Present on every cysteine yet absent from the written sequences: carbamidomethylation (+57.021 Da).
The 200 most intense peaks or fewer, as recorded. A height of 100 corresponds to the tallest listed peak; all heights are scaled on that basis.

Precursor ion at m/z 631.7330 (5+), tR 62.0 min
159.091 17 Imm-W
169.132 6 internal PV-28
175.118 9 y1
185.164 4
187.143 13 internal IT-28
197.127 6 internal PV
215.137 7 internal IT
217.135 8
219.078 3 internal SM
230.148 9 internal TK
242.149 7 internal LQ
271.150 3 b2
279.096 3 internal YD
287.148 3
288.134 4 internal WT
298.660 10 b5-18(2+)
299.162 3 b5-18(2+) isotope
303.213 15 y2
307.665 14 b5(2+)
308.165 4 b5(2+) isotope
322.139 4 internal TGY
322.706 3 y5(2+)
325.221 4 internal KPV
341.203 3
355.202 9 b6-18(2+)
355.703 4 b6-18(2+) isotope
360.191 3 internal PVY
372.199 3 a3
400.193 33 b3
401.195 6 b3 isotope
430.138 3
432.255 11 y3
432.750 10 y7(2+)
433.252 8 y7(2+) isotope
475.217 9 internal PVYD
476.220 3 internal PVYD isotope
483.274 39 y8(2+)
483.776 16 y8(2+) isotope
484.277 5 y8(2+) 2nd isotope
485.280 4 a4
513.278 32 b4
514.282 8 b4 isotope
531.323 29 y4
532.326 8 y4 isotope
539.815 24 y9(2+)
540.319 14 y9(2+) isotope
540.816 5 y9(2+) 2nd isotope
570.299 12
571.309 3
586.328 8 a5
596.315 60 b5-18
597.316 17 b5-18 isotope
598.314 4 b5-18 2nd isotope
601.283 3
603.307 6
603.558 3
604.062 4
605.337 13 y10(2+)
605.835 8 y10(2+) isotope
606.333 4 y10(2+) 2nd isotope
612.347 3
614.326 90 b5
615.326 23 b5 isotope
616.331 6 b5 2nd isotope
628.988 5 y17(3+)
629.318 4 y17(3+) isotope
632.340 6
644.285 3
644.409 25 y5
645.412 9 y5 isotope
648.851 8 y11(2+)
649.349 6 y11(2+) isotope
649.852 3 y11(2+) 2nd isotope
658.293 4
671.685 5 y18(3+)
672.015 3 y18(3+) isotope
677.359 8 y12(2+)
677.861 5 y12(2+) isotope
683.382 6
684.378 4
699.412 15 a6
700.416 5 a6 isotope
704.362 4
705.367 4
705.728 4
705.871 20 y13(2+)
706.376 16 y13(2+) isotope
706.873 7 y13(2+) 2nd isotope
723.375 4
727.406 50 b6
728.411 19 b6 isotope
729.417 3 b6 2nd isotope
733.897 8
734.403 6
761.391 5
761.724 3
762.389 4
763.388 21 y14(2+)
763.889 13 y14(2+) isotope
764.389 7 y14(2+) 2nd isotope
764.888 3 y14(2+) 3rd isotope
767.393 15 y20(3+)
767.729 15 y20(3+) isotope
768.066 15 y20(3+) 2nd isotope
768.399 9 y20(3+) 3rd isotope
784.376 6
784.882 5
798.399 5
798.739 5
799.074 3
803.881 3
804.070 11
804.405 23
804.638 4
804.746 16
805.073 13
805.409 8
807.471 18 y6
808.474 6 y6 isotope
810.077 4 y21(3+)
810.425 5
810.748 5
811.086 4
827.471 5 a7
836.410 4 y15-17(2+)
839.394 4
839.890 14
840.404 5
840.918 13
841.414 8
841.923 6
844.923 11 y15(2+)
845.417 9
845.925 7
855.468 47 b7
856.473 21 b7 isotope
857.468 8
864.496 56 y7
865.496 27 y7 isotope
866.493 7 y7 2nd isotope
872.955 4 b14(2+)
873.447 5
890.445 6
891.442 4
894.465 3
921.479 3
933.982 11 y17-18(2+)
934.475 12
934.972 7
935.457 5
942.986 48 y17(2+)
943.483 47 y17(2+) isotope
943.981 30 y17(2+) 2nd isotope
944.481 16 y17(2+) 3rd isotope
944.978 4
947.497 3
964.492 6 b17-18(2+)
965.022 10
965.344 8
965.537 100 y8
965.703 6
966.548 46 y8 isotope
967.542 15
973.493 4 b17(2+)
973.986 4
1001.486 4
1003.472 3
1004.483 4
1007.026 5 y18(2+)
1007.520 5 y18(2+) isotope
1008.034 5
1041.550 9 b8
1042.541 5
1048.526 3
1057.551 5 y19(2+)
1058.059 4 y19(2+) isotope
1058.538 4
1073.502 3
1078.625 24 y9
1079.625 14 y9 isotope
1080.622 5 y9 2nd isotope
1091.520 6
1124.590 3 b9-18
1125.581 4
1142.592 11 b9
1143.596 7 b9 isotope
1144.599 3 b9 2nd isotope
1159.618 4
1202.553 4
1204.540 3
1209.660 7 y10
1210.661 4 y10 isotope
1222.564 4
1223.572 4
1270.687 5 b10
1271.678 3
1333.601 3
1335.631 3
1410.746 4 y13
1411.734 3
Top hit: RNEITLQWTKPVYDGGSMITGYIVEKR
ID confidence: 0.99
PTMs: none
Theoretical neutral mass: 3153.6281 Da
Precursor mass error: +0.2 ppm
Matched intensity: 77%
Bond coverage: 24 of 26
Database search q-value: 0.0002
Species: Mus musculus
Observed mass: 3153.629 Da
Residues whose order the peaks leave open: R1-N2, P11-V12

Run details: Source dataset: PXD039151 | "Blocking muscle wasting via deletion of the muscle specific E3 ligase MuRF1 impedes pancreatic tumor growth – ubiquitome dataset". Sample source (organism): Mus musculus. The study asks whether the muscle-specific E3 ubiquitin ligase MuRF1 is required for muscle wasting caused by pancreatic cancer. Wild-type and MuRF1 knockout mice received orthotopic KPC pancreatic tumor cells or saline (sham), and tibialis anterior muscles were collected over tumor progression. This dataset covers the ubiquitinome, measured on pooled muscle samples per group. Sample conditions: material: tibialis anterior muscle (pooled); extract: diGly (K-ε-GG) ubiquitin remnant peptide enrichment. Peptides were produced with trypsin as the protease. Spectra were recorded on Orbitrap Fusion Lumos using HCD fragmentation.